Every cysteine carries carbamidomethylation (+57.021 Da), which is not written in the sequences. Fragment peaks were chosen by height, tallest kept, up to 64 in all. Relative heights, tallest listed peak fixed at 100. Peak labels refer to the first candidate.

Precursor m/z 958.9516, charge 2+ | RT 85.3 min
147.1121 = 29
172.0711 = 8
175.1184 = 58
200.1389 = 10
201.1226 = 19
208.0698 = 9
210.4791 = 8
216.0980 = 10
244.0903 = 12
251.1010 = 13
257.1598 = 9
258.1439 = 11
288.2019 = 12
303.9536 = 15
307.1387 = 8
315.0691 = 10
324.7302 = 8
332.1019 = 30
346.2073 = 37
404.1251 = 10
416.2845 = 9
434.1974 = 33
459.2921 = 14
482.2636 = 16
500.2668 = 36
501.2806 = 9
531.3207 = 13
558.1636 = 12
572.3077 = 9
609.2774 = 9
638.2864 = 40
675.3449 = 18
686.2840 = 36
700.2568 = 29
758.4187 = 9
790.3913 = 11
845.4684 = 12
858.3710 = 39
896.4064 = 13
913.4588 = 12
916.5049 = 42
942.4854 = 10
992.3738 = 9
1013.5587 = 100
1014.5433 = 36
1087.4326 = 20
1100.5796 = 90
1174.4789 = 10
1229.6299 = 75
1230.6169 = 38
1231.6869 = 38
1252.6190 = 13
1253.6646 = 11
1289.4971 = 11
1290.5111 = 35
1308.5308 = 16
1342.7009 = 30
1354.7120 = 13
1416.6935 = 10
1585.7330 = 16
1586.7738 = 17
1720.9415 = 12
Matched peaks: 175.1184 -> y1, 288.2019 -> y2, 758.4187 -> y6, 845.4684 -> y7, 916.5049 -> y8, 1013.5587 -> y9, 1100.5796 -> y10, 1229.6299 -> y11, 1342.7009 -> y12, 172.0711 -> b2, 332.1019 -> b3, 558.1636 -> b6-NH3, 244.0903 -> int(GGE), 404.1251 -> int(CGGE)
Sequence: NGCGGEIESPASSFHVLR (prob. 99%)
Formula: C80H125N25O28S | Matched intensity: 37% | Cleavages seen: 11 of 17 | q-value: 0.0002 | Species: Homo sapiens

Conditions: Species sampled: Homo sapiens. The protein sample was treated with trypsin for digestion. Note that the instrument was Q Exactive HF.